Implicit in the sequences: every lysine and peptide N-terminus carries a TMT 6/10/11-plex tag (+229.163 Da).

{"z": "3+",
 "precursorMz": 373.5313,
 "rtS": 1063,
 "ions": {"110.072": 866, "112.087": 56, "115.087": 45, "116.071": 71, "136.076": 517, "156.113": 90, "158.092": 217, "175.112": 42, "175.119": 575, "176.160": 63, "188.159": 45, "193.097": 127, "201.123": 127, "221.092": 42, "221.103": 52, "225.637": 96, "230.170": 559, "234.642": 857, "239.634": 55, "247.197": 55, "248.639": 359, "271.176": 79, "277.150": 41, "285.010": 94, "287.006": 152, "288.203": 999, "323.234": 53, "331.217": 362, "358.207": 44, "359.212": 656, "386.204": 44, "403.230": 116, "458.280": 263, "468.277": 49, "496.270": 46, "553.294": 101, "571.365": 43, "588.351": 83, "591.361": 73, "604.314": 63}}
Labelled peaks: y(1) +R at 175.119, y(2) +L at 288.203, y(3) +D at 403.230, b(1) +E at 359.212, b(2) +H at 496.270, b(2)^2 at 248.639, b(3) +G at 553.294, b(3)^2 at 277.150, y(1)-NH3 at 158.092, y(2)-NH3 at 271.176, y(3)-NH3 at 386.204, b(2)-H2O^2 at 239.634, a(1) at 331.217, a(2) at 468.277, int. GY-CO at 193.097, int. GY at 221.092, H immonium at 110.072, R-NH3 immonium at 112.087, Y immonium at 136.076, cleaved tag at 230.170
Shortlist:
  EHGYDLR: 0.98
Molecular formula: C46[13C]4H76N13[15N]O15 | Matched intensity: 71% | Precursor neutral mass: 1117.572 Da | Residues the ladder does not order: none

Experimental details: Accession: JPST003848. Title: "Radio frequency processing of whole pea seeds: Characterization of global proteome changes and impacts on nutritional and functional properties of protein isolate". Source species: Lathyrus oleraceus subsp. oleraceus. Sample conditions: material: seed protein isolate. Digested with trypsin. Tandem mass spectra were obtained on Q Exactive by means of HCD fragmentation.